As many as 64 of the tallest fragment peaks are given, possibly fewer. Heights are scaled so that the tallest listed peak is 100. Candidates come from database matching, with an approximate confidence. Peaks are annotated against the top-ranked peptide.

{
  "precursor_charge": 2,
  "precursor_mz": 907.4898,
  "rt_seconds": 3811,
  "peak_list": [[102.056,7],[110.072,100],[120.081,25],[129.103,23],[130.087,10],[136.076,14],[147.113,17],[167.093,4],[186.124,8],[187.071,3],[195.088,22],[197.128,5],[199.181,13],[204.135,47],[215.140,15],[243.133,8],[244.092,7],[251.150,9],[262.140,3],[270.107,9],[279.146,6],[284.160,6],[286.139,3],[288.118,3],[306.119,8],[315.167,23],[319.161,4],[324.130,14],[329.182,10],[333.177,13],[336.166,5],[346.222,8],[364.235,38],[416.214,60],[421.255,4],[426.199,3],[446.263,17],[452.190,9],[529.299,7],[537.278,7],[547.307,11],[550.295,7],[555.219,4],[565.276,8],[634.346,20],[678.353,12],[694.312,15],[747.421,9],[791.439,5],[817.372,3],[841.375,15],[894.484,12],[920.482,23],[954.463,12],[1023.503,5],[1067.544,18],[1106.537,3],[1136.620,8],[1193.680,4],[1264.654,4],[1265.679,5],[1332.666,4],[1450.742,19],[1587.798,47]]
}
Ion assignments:
| m/z | ion |
|---|---|
| 110.072 | Imm-H |
| 204.135 | y2 |
| 1587.798 | y15 |
| 364.235 | b3 |
| 120.081 | Imm-F |
| 315.167 | y3-H2O |
| 920.482 | b9 |
| 129.103 | y1-H2O |
| 195.088 | int. HG |
| 634.346 | y6 |
| 1450.742 | y14 |
| 1067.544 | b10 |
| 147.113 | y1 |
| 446.263 | y4 |
| 215.140 | int. TL |
| 324.130 | int. HGE |
| 199.181 | a2 |
| 333.177 | y3 |
| 894.484 | y8 |
| 678.353 | b7 |
| 547.307 | y5 |
| 130.087 | y1-NH3 |
| 251.150 | int. IH |
| 747.421 | y7 |
| 306.119 | int. HGE-H2O |
| 346.222 | b3-H2O |
| 186.124 | y2-H2O |
| 243.133 | int. LE |
| 1136.620 | y10 |
| 102.056 | Imm-E |
| 550.295 | b5 |
| 529.299 | y5-H2O |
| 244.092 | int. GEG |
| 197.128 | int. TL-H2O |
| 791.439 | b8 |
| 167.093 | int. HG-CO |
| 421.255 | b4 |
| 187.071 | int. GE |
Putative peptide: IIHGEGALEFLSTLEGK (confidence 99%)
Molecular formula: C82H132N20O26
Mass error: +1.6 ppm
Bonds covered: 14 of 16
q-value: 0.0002
Measured neutral mass: 1812.965 Da

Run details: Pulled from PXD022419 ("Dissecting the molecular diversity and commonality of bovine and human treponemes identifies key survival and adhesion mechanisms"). Sample conditions: organism: Treponema pedis; material: cell pellet. Proteolysis: trypsin. Tandem mass spectra were obtained on Q Exactive.